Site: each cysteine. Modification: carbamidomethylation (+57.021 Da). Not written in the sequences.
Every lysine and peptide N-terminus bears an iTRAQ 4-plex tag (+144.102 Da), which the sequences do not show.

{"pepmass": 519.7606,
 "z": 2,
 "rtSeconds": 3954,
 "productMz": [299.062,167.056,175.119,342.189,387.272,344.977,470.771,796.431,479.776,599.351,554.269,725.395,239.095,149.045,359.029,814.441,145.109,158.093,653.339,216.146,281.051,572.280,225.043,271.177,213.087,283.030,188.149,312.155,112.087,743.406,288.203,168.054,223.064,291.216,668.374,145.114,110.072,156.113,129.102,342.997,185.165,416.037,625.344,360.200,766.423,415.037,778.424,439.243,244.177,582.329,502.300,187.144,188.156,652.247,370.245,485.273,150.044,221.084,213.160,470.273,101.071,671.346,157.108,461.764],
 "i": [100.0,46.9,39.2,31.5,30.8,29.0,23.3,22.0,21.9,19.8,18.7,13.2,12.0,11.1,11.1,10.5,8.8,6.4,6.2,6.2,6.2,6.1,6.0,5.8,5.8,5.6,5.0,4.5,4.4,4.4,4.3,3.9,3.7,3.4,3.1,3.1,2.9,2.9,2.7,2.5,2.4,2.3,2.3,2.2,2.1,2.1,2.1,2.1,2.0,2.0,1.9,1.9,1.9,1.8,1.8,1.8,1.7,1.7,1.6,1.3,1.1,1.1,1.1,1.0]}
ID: AGS(+79.97)PDVLR (prob. 0.99)
Mods: phosphorylation on S3
Share of listed intensity explained: 41%
Ion assignments:
- y1, 175.119
- b3-H3PO4, 342.189
- y3, 387.272
- p-H3PO4 2+, 470.771
- y5, 599.351
- b5-H3PO4, 554.269
- y7-H3PO4, 725.395
- cleaved tag, 145.109
- y1-NH3, 158.093
- b6-H3PO4, 653.339
- b1, 216.146
- y2-NH3, 271.177
- a1, 188.149
- PDV internal, 312.155
- imm(R-NH3), 112.087
- y2, 288.203
- y6-H3PO4, 668.374
- b7-H3PO4, 766.423
- b4-H3PO4, 439.243
- y5-NH3, 582.329
- y4, 502.300
- b5, 652.247
- y3-NH3, 370.245
- y4-NH3, 485.273
- y1-H2O, 157.108

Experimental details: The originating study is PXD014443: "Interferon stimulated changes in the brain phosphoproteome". Sample species: Mus musculus. Digestion: trypsin. Instrument for these spectra: Q Exactive.